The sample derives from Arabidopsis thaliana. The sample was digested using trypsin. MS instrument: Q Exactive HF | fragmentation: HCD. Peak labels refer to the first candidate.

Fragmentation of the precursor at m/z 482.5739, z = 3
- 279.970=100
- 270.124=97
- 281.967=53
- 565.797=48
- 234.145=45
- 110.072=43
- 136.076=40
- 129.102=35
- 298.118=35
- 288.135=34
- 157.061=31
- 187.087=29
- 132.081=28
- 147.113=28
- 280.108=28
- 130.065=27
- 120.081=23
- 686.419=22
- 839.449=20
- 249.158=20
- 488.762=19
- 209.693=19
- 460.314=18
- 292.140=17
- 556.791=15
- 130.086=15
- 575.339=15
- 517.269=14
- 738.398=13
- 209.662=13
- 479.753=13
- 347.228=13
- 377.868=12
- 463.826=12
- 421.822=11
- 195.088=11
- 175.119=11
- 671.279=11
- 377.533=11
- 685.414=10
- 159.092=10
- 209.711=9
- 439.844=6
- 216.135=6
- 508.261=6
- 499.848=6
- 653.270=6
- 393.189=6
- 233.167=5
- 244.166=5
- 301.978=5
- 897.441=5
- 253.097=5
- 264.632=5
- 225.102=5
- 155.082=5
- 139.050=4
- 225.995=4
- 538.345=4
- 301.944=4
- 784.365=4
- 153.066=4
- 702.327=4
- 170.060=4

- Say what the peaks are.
  m/z 110.07: imm. H
m/z 129.10: y1-H2O
m/z 130.09: y1-NH3
m/z 136.08: imm. Y
m/z 147.11: y1
m/z 159.09: imm. W
m/z 216.14: y2-H2O
m/z 234.15: y2
m/z 288.14: a2
m/z 292.14: int. PGH
m/z 298.12: b2-H2O
m/z 347.23: y3
m/z 377.53: y10+++
m/z 377.87: y10+++ isotope
m/z 393.19: int. PGHT
m/z 460.31: y4
m/z 479.75: y8-H2O++
m/z 488.76: y8++
m/z 508.26: y9-H2O++
m/z 517.27: y9++
m/z 556.79: y10-H2O++
m/z 565.80: y10++
m/z 575.34: y5
m/z 671.28: int. PGHTYD
m/z 738.40: y6
m/z 839.45: y7

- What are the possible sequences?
  EWPGHTYDLLSK, confident